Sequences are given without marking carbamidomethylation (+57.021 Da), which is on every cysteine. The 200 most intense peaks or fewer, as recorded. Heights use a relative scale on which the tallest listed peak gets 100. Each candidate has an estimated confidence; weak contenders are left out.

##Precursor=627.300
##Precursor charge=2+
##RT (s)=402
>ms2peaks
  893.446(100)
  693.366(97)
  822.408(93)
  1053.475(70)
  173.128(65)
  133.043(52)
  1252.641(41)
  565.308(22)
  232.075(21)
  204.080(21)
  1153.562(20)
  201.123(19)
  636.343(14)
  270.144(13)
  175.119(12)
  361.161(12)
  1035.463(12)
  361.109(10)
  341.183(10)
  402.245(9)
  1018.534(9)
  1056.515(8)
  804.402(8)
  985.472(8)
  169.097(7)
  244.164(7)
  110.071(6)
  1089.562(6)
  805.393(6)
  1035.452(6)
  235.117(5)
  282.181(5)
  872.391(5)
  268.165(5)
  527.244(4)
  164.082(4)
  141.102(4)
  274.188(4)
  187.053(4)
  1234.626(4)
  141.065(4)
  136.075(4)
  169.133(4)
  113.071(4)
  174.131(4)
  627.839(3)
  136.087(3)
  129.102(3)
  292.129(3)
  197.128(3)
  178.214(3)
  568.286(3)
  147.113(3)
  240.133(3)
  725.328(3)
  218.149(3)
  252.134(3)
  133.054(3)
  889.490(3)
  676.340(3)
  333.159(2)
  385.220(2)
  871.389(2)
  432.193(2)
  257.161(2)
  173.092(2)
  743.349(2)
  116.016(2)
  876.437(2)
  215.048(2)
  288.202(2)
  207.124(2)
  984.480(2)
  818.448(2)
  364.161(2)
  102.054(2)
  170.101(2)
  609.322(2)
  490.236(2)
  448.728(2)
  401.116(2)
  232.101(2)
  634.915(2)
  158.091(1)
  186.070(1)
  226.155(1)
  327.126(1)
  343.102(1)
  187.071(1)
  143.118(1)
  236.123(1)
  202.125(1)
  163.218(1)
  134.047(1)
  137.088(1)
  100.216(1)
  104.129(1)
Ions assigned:
* 102.054 = imm(E)
* 133.043 = imm(C(cam))
* 134.047 = imm(C(cam)) isotope
* 136.075 = imm(Y)
* 158.091 = y1-NH3
* 173.128 = a2
* 174.131 = a2 isotope
* 175.119 = y1
* 187.071 = int(EG)
* 201.123 = b2
* 202.125 = b2 isotope
* 204.080 = int(CA-CO)
* 232.075 = int(CA)
* 257.161 = y2-NH3
* 274.188 = y2
* 292.129 = int(YQ)
* 333.159 = a3
* 385.220 = y3-NH3
* 402.245 = y3
* 432.193 = b4
* 527.244 = y9^2+
* 565.308 = y4
* 636.343 = y5
* 676.340 = y6-NH3
* 693.366 = y6
* 804.402 = y7-H2O
* 822.408 = y7
* 893.446 = y8
* 1035.463 = y9-H2O
* 1053.475 = y9
Possible sequences:
- SLCAEGAYQVR, confident, 99%
Calculated monoisotopic mass: 1252.5870 Da
Observed mass: 1252.585 Da
Residues the ladder does not order: S1-L2

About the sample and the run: Peptides were produced with trypsin as the protease. Spectra were acquired on Orbitrap Fusion Lumos.